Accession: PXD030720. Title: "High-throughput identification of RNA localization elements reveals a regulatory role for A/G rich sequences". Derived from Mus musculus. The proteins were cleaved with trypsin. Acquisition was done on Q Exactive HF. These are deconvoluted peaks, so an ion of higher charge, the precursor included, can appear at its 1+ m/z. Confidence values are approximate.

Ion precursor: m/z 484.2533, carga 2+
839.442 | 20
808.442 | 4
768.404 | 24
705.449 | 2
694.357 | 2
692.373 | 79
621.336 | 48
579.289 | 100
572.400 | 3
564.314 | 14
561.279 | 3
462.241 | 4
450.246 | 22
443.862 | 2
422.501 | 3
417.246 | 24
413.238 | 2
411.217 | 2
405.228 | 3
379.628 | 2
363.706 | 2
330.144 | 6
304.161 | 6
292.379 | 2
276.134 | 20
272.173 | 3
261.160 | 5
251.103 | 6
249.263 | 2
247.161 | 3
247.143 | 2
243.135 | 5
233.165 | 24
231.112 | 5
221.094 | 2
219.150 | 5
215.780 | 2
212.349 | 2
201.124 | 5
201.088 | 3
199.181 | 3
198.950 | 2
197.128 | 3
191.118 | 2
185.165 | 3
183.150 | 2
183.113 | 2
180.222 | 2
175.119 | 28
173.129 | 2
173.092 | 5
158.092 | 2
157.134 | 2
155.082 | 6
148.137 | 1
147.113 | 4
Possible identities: {"GAFLEQFR": 0.99}
PTMs: none
Monoisotopic mass: 966.4923 Da
Species: Mus musculus
Observed mass: 966.492 Da
Ions assigned: {"158.092": "y1-17", "175.119": "y1", "233.165": "FL-28 internal", "243.135": "LE internal", "261.160": "FL internal", "276.134": "b3", "411.217": "y6-18^2+", "450.246": "y3", "561.279": "y4-18", "579.289": "y4", "692.373": "y5", "839.442": "y6"}